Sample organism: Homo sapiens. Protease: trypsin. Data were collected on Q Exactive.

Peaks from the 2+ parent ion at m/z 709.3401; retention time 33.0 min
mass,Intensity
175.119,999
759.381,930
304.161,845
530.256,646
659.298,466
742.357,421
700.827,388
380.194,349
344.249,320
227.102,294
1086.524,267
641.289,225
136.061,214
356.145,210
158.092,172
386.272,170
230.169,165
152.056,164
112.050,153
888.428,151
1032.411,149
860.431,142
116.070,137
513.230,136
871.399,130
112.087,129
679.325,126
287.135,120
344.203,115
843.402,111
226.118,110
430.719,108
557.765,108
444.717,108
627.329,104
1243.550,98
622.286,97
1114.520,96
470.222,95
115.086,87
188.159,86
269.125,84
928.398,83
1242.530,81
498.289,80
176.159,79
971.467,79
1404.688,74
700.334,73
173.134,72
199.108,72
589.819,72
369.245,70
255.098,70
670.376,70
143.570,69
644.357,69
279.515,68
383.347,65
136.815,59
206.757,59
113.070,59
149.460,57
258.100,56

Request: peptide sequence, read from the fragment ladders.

Precursor at m/z 709.3401 and 2+, hence neutral mass 1416.666 Da.

y series, reading in from the C-terminus, initial value water plus a proton (19.018):
y1 175.119: +156.101 = R
y2 304.161: +129.042 = E
y4 530.256: +226.095 = possibly E + P (order not shown)
y5 659.298: +129.042 = E
y? 1032.411: +373.113 = a gap, left open
MH+ minus the last y ion: 385.26 = R with the terminal +229.16

b series read N-terminus first; origin at a proton (1.007):
b1 386.272: +385.265 = R with the terminal +229.16
b3 644.357: +258.085 = perhaps E + E
b4 759.381: +115.024 = D
b5 888.428: +129.047 = E
b7 1114.520: +226.092 = possibly E + P (order not shown)
Step from the final b ion to the whole peptide (MH+ - H2O): 285.14 = possibly E + R, or V + W (order not shown)

These singly charged ions give only part of the sequence: [TMT6plex]-R[258.085 Da]DE[226.092 Da]ER.

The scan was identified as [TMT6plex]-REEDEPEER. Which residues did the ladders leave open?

The gap of 258.085 is EE, calculated 258.085.
The gap of 226.092 is PE, calculated 226.095.
Total: 1416.668 Da calculated, 1416.666 Da from the precursor.

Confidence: very high
Fragment ions:
112.087,imm. R-NH3
158.092,y1-NH3
175.119,y1
199.108,int. EP-CO
227.102,int. EP
230.169,intact tag
287.135,y2-NH3
304.161,y2
356.145,int. EPE
380.194,b4^2
386.272,b1
444.717,b5^2
498.289,b2-NH3
513.230,y4-NH3
530.256,y4
557.765,b7^2
622.286,b8^2
627.329,b3-NH3
641.289,y5-H2O
644.357,b3
659.298,y5
700.334,precursor-H2O^2
700.827,precursor-NH3^2
742.357,b4-NH3
759.381,b4
860.431,a5
871.399,b5-NH3
888.428,b5
1032.411,y8
1086.524,a7
1114.520,b7